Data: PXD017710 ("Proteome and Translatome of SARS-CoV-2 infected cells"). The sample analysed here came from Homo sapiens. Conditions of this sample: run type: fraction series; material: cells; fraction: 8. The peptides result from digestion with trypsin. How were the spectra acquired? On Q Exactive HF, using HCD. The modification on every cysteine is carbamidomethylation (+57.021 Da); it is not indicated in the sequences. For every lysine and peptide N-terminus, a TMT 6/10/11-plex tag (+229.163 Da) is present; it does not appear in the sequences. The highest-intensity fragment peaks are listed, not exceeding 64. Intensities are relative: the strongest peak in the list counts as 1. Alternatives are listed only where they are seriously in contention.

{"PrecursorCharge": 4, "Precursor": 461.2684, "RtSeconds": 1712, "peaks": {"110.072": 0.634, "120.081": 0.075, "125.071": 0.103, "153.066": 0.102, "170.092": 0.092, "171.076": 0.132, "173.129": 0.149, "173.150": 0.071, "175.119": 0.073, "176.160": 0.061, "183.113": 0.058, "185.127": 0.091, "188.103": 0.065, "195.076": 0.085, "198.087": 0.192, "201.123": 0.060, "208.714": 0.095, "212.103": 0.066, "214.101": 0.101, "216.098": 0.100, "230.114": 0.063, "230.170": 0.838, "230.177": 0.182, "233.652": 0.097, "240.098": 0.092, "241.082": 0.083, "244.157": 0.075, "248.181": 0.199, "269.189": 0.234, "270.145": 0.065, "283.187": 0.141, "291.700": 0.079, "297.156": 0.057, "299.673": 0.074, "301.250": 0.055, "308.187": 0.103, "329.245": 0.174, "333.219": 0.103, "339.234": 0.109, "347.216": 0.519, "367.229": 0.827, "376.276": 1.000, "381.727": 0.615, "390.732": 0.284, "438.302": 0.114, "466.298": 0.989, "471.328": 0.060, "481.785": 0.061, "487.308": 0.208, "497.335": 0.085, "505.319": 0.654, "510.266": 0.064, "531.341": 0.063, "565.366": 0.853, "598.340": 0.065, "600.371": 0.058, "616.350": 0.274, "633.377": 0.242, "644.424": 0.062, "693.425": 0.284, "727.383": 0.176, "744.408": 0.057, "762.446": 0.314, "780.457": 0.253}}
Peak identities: 376.28 -> y1 +K, 505.32 -> y2 +E, 633.38 -> y3 +Q, 367.23 -> b1 +H, 466.30 -> b2 +V, 233.65 -> b2²⁺, 565.37 -> b3 +V, 283.19 -> b3²⁺, 693.43 -> b4 +Q, 347.22 -> b4²⁺, 780.46 -> b5 +S, 390.73 -> b5²⁺, 487.31 -> y2-H2O, 244.16 -> y2-H2O²⁺, 616.35 -> y3-NH3, 308.19 -> y3-H2O²⁺, 744.41 -> y4-NH3, 762.45 -> b5-H2O, 381.73 -> b5-H2O²⁺, 481.79 -> b7-H2O²⁺, 339.23 -> a1, 438.30 -> a2, 173.13 -> internal-SI-CO, 183.11 -> internal-SI-H2O, 188.10 -> internal-QS-CO, 198.09 -> internal-QS-H2O, 201.12 -> internal-SI, 212.10 -> internal-TQ-H2O, 216.10 -> internal-QS, 230.11 -> internal-TQ, 110.07 -> immonium H, 230.17 -> cleaved tag
Best candidate: HVVQSISTQQEK
Conf.: confident, 99%
Molecular formula: C74[13C]8H138N20[15N]2O25 | Intensity explained: 77% | Backbone bonds with an ion: 8 of 11 | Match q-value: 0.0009 | Protein's organism: Homo sapiens | Measured neutral mass: 1841.044 Da